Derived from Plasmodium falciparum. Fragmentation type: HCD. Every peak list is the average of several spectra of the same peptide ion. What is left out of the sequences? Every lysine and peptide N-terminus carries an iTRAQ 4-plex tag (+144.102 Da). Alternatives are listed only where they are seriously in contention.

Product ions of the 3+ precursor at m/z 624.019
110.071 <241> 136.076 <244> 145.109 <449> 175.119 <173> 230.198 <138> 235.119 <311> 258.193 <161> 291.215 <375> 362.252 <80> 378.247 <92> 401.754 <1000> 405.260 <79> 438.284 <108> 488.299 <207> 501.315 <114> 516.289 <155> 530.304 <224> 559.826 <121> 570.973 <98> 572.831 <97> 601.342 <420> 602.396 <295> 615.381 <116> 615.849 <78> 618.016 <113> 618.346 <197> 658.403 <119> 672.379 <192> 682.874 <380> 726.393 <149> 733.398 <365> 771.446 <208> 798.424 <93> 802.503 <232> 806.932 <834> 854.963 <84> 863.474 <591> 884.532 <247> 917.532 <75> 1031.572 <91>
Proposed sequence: IFTYGLNDKGQLGR, 99%
Modified residues: only the fixed ones
Formula: C79[13C]6H136N22[15N]2O23
Explained intensity: 63%
Order not fixed by the main ion series: G10-G13
Fragment assignments: imm. Y 136.076 | tag ion 145.109 | y1 175.119 | a1 230.198 | b1 258.193 | y6++ 401.754 | b2 405.260 | b3-H2O 488.299 | y8++ 516.289 | y5 530.304 | y9++ 572.831 | y10++ 601.342 | prec-H2O+++ 618.016 | prec-NH3+++ 618.346 | y11++ 682.874 | b5 726.393 | y12++ 733.398 | y13-NH3++ 798.424 | y6 802.503 | y13++ 806.932 | y7 917.532 | y8 1031.572